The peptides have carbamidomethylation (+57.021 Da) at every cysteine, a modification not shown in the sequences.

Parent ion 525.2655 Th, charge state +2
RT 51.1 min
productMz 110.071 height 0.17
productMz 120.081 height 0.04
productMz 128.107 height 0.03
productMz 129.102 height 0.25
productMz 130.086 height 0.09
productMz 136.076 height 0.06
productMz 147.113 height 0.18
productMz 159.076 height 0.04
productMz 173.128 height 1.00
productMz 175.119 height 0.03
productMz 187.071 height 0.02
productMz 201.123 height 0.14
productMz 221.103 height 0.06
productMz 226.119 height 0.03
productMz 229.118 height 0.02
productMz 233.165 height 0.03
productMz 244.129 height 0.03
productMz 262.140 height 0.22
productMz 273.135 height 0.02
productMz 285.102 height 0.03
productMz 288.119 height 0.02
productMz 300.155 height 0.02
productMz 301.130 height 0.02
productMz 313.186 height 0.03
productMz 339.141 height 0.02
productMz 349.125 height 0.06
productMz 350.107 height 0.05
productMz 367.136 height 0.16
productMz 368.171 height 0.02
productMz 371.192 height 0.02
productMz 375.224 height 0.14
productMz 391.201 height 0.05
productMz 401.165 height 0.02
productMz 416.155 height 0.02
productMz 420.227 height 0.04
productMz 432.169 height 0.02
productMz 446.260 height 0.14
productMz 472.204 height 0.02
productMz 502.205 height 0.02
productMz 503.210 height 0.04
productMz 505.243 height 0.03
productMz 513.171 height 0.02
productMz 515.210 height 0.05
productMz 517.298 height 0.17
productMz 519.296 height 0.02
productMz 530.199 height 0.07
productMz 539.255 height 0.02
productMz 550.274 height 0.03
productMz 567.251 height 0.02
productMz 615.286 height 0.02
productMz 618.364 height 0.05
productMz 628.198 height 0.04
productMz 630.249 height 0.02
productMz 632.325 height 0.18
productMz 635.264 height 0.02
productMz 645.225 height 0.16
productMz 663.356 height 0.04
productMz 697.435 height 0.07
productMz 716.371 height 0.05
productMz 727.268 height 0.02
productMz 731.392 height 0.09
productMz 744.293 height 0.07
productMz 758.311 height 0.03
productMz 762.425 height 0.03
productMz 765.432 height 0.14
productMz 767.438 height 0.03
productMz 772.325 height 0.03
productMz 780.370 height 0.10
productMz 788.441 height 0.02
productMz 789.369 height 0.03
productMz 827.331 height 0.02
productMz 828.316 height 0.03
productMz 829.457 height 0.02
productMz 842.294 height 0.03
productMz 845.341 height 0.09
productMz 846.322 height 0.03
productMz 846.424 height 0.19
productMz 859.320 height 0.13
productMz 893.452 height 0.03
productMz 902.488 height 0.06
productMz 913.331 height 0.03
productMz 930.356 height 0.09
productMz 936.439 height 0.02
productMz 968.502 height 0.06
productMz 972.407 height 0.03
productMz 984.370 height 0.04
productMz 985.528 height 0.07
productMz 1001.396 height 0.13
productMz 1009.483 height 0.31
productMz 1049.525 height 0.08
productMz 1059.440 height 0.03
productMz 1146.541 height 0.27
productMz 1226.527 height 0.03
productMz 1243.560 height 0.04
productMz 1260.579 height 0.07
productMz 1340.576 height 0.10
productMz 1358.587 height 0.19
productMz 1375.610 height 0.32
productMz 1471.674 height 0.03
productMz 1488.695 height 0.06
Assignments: 147.113 = y1, 420.227 = y3, 519.296 = y4, 618.364 = y5, 765.432 = y6, 902.488 = y7, 285.102 = b2, 432.169 = b3, 129.102 = y1-H2O, 130.086 = y1-NH3, 221.103 = b2-CH4SO, 368.171 = b3-CH4SO, 772.325 = b6-H2O, 1049.525 = precursor, 110.071 = imm(H), 120.081 = imm(F)
Sequence: M[+15.9949]HFVVCLK
Estimated confidence: 90%
Other possibilities: n/a
Modified residues: oxidation on M1; Chemical formula: C47H76N12O11S2; Calculated mass: 1048.5198 Da; Error: -3.2 ppm; Share of listed intensity explained: 17%; Cleavages seen: 6 of 7; Residues the ladder does not order: C6-L7
Likely also present: SLDNHYDVDAALDK [z=3] - 201.123 = b2, 262.140 = y2, 375.224 = y3, 446.260 = y4, 517.298 = y5, 567.251 = b5, 632.325 = y6, 731.392 = y7, 845.341 = b7, 846.424 = y8, 1009.483 = y9, 1059.440 = b9, 1146.541 = y10, 1260.579 = y11, 1375.610 = y12, 1488.695 = y13

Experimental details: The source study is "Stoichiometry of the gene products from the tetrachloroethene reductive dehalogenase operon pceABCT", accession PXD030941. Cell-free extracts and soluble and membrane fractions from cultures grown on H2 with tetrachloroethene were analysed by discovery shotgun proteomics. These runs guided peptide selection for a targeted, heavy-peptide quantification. Proteins were cut into peptides with trypsin. Spectrometer: Orbitrap Exploris 480.